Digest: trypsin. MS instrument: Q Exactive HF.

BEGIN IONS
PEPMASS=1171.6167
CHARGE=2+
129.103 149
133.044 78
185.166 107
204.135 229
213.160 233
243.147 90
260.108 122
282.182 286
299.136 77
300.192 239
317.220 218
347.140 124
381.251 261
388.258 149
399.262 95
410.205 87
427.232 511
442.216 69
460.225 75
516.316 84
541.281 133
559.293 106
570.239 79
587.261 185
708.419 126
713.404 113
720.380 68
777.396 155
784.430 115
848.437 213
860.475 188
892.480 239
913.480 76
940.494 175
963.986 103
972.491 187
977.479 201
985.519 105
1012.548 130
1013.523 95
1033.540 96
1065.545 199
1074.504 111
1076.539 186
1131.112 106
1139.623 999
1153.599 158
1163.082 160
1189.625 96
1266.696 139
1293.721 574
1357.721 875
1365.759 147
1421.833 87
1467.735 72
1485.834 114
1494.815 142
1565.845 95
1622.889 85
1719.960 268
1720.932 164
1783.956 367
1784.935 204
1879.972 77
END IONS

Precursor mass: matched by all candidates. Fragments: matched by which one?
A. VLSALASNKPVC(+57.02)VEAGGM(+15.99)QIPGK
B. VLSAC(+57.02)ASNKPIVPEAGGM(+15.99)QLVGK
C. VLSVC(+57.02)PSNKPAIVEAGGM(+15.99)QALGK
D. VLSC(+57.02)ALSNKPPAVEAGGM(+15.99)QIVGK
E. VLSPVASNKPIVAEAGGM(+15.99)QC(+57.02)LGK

Result: C, VLSVC(+57.02)PSNKPAIVEAGGM(+15.99)QALGK. Per candidate, the matched b and y ions number 4 for A, 5 for B, 28 for C, 6 for D and 6 for E.

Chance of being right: 0.99
Peak labels:
1139.623 precursor-CH4SO 2+
1357.721 y14
1293.721 y14-CH4SO
427.232 int PSNK
1783.956 y18
282.182 b3-H2O
381.251 b4-H2O
300.192 b3
892.480 y18 2+
213.160 b2
204.135 y2
317.220 y3
848.437 y9
977.479 y10
1065.545 y21 2+
860.475 y18-CH4SO 2+
972.491 y19 2+
1076.539 y11
940.494 y19-CH4SO 2+
1153.599 b11
777.396 y8
388.258 y4
129.103 y1-H2O
1365.759 b13
1494.815 b14
1266.696 b12
541.281 b5-H2O
1012.548 y11-CH4SO
347.140 int SVC(+57.02)
260.108 int VC(+57.02)
1485.834 y15
185.166 a2
559.293 b5
985.519 b9
963.986 y19-NH3 2+
1033.540 y21-CH4SO 2+
1189.625 y12
1013.523 b20 2+
399.262 b4
1565.845 b15
243.147 int NK
1622.889 b16
516.316 y5
133.044 immonium C(cam)
1879.972 y19-CH4SO
299.136 int PSN
913.480 y10-CH4SO
460.225 int LSVC(+57.02)
720.380 y7